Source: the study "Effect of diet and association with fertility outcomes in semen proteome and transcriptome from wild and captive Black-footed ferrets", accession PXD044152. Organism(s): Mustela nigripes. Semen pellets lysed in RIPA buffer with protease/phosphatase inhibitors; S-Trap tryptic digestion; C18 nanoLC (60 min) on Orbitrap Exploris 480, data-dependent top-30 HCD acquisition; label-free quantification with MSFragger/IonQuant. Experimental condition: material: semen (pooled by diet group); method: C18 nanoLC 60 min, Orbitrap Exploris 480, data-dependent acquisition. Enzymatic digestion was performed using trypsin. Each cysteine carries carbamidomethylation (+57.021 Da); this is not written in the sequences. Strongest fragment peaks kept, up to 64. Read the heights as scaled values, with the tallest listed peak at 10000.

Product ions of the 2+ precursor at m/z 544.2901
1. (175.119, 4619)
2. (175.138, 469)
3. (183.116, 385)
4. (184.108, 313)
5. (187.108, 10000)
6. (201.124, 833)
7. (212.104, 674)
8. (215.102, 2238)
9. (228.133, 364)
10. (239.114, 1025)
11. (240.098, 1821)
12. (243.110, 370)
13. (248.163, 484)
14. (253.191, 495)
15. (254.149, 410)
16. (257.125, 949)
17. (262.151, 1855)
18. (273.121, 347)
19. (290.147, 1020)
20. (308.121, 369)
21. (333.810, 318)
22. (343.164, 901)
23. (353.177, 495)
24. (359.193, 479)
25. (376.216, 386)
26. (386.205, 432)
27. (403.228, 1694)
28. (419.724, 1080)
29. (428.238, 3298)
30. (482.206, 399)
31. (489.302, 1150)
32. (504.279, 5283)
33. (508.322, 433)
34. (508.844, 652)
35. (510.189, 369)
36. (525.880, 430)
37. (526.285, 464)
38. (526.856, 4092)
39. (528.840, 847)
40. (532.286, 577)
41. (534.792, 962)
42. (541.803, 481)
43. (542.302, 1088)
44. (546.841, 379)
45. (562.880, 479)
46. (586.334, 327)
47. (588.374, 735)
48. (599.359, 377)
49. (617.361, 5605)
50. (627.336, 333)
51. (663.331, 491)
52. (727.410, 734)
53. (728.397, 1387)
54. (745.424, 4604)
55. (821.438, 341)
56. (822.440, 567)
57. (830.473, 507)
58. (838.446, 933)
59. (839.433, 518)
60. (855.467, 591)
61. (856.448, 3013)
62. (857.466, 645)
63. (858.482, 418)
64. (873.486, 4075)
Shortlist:
  DVQQLTLDR (99%)
Modified residues: none | Calculated monoisotopic mass: 1086.5669 Da | Error: -1.2 ppm | Explained intensity: 63% | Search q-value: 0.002 | Measured neutral mass: 1086.566 Da
Ion assignments: 175.12 -> y1 | 187.11 -> a2 | 215.10 -> b2 | 228.13 -> int(VQ) | 257.13 -> int(QQ) | 273.12 -> y2-17 | 290.15 -> y2 | 343.16 -> b3 | 386.21 -> y3-17 | 403.23 -> y3 | 428.24 -> y7-18^2 | 504.28 -> y4 | 599.36 -> y5-18 | 617.36 -> y5 | 727.41 -> y6-18 | 728.40 -> y6-17 | 745.42 -> y6 | 855.47 -> y7-18 | 856.45 -> y7-17 | 873.49 -> y7